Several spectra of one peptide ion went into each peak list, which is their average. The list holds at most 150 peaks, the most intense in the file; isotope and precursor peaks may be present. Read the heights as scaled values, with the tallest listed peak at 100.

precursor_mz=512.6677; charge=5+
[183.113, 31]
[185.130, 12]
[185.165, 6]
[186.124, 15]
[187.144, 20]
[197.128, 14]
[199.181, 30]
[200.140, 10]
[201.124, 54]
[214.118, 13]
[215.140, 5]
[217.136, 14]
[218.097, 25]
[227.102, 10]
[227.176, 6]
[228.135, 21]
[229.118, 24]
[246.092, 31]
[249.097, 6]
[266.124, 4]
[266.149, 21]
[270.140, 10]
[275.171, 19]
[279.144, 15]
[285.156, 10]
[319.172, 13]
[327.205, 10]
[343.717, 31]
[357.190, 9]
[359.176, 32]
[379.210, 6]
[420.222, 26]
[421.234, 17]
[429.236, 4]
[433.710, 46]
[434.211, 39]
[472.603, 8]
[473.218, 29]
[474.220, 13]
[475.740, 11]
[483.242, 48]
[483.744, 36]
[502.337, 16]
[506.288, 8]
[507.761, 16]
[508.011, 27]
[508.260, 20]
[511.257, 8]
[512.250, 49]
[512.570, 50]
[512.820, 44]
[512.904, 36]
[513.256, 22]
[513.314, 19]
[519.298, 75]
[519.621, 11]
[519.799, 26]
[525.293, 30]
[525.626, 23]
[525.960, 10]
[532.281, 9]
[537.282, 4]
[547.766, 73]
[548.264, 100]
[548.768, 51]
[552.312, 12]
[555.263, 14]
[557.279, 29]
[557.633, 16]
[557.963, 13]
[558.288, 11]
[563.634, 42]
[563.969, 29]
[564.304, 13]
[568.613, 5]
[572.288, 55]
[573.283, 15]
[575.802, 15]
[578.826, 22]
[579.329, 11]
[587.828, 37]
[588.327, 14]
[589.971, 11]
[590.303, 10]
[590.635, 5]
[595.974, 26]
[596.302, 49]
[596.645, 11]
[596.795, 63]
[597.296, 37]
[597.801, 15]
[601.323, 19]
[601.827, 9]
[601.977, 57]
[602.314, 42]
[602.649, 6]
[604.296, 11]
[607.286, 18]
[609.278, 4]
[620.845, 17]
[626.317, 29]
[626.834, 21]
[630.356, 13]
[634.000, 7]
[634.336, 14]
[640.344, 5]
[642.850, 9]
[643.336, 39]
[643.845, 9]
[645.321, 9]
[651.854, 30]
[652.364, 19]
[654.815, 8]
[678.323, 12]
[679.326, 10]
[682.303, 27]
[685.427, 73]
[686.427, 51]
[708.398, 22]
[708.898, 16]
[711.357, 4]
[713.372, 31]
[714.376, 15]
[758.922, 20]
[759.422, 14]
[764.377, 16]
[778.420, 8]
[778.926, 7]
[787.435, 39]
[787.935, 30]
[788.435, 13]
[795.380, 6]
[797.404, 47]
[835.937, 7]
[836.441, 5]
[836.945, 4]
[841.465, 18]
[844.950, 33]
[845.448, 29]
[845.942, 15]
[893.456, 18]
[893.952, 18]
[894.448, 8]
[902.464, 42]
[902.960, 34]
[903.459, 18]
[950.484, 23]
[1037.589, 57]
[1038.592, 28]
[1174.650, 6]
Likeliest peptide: NMINVALN[+0.9840]N[+0.9840]GTLQHPVKGVHTGSR (0.99)
Modifications: deamidation on N8 and deamidation on N9; Chemical formula: C108H179N35O35S; Calculated mass: 2558.3024 Da; Explained intensity: 49%; Bonds covered: 17 of 23; Protein: Small ribosomal subunit protein uS5 (rpsE, P0A7W1)
Labelled peaks:
int AL 185.130
int KG 186.124
int TL-CO 187.144
int PV 197.128
int IN-CO 200.140
int LN[+0.9840]-CO 201.124
int NV 214.118
int TL 215.140
a2 218.097
int IN 228.135
int LN[+0.9840] 229.118
b2 246.092
int QH 266.124
y5-H2O++ 270.140
y5++ 279.144
int NVA 285.156
y3 319.172
int INV 327.205
y7++ 357.190
b3 359.176
int LQH 379.210
y4 420.222
y8++ 421.234
y13+++ 472.603
b4 473.218
b4 isotope 474.220
y14+++ 506.288
y10++ 519.298
y10++ isotope 519.799
y15+++ 525.293
y15+++ isotope 525.626
y15+++ 2nd isotope 525.960
b5-NH3 555.263
y5 557.279
y5 isotope 558.288
y16+++ 563.634
y16+++ isotope 563.969
y16+++ 2nd isotope 564.304
b5 572.288
b5 isotope 573.283
y11-H2O++ 578.826
y11-H2O++ isotope 579.329
y11++ 587.828
y11++ isotope 588.327
y17+++ 601.977
y17+++ isotope 602.314
y17+++ 2nd isotope 602.649
y12-H2O++ 642.850
y12++ 651.854
y12++ isotope 652.364
y13++ 708.398
y13++ isotope 708.898
y7 713.372
y7 isotope 714.376
y14++ 758.922
y14++ isotope 759.422
y15++ 787.435
y15++ isotope 787.935
y15++ 2nd isotope 788.435
y16-H2O++ 835.937
y16-H2O++ isotope 836.441
y16-H2O++ 2nd isotope 836.945
y8 841.465
y16++ 844.950
y16++ isotope 845.448
y16++ 2nd isotope 845.942
y17-H2O++ 893.456
y17-H2O++ isotope 893.952
y17-H2O++ 2nd isotope 894.448
y17++ 902.464
y17++ isotope 902.960
y17++ 2nd isotope 903.459
y18-NH3++ 950.484
y10 1037.589
y10 isotope 1038.592
y11 1174.650

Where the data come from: Sample species: Escherichia coli. These are HCD spectra.